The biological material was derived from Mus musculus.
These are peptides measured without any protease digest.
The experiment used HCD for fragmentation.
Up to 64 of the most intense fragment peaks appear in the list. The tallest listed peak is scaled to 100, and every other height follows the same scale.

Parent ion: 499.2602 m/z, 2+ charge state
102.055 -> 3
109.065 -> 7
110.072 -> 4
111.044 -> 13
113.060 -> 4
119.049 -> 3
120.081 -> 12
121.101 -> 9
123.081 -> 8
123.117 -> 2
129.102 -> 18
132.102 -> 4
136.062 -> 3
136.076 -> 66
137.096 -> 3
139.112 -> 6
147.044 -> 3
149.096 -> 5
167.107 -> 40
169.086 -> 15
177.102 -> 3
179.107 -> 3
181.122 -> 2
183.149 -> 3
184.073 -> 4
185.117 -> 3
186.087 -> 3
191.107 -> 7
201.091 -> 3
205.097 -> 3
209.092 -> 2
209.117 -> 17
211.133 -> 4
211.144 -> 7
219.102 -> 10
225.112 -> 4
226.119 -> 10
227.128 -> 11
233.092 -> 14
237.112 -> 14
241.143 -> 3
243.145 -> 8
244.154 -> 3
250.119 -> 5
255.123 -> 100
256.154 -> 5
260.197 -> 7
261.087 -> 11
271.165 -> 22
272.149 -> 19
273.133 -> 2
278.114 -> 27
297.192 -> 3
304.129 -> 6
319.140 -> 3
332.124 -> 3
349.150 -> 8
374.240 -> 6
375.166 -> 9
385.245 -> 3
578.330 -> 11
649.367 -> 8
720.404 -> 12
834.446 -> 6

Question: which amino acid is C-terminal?
It is leucine or isoleucine (L/I).

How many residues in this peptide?
It contains 9 residues.

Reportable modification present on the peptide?
None to report.

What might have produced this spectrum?
YNAAGFNKL - 0.99

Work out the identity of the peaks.
120.081 (F immonium) | 132.102 (y1) | 136.076 (Y immonium) | 250.119 (a2) | 260.197 (y2) | 261.087 (b2-NH3) | 278.114 (b2) | 319.140 (GFN internal) | 332.124 (b3-NH3) | 349.150 (b3) | 374.240 (y3) | 578.330 (y5) | 649.367 (y6) | 720.404 (y7) | 834.446 (y8)

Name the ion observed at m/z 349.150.
The peak at m/z 349.150 is assigned to b3, which represents the first 3 residues (YNA), charge 1+.

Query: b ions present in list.
b2 and b3.